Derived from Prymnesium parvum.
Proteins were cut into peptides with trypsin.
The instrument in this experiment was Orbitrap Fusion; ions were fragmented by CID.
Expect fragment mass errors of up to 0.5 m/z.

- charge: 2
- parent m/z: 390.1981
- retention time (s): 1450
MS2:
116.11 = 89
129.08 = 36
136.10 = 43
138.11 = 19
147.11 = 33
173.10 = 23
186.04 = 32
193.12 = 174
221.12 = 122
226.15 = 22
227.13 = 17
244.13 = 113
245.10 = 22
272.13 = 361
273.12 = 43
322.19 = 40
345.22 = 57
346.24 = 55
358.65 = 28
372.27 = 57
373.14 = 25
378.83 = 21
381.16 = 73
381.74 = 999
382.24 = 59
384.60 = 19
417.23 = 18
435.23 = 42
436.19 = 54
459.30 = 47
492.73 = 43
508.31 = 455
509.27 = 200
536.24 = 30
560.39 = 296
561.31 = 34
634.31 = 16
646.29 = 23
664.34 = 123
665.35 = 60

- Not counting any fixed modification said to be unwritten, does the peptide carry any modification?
  The answer is no.

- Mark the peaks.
  y1+ 116.11 | y3+ 345.22 | y4+ 508.31 | b2+ 173.10 | b3+ 272.13 | b4+ 435.23 | b5+ 536.24 | y2-H2O+ 226.15 | b4-H2O+ 417.23 | y2+ or a3+ 244.13 | y6+ or b6+ 664.34 | p-H2O++ 381.16 | immonium Y 136.10 | y4+ isotope 509.27

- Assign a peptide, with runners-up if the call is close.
  DGVYTKP (0.99)

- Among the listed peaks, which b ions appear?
  b2, b3, b4 and b5.

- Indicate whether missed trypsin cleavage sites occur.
  No.

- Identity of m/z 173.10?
  Identity of m/z 173.10: b2+ - the first 2 residues (DG), charge 1+.